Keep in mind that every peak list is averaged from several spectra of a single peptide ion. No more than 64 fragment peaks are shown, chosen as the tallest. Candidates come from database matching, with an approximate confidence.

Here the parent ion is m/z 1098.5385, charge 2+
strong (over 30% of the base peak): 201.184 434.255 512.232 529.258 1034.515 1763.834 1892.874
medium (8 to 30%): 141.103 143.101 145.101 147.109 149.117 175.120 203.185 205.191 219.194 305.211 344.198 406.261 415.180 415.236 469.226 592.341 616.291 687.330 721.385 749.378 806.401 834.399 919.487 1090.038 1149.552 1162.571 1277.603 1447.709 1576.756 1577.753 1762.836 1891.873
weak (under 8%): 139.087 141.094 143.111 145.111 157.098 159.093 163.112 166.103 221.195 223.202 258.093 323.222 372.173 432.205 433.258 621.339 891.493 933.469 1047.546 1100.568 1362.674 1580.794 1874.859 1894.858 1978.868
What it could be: {"(itraq8)-EWEGLQDTVFASPPC(cam)R": "99%"}
Formula: C90[13C]7H146N25[15N]O30S
Calculated monoisotopic mass: 2195.0624 Da
Share of listed intensity explained: 65%
From protein: DNA-binding transcriptional regulator BolA (bolA, P0ABE2)
Position in protein: 84-99
Order taken from the database: P14-C15
Matched peaks: 175.120: y1, 432.205: y3, 529.258: y4, 616.291: y5, 687.330: y6, 834.399: y7, 933.469: y8, 1034.515: y9, 1149.552: y10, 1277.603: y11, 1447.709: y13, 1576.756: y14, 1762.836: y15, 434.255: b1, 749.378: b3, 806.401: b4, 919.487: b5, 1047.546: b6, 1162.571: b7, 1580.794: b11, 415.180: y3-NH3, 512.232: y4-NH3, 406.261: a1, 592.341: a2, 721.385: a3, 891.493: a5, 1090.038: precursor-NH3++, 258.093: int. PC(cam), 159.093: imm W, 305.211: tag ion, 1577.753: y14 iso1, 1763.834: y15 iso1

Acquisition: The sample was obtained from Escherichia coli. MS2 fragmentation method: HCD.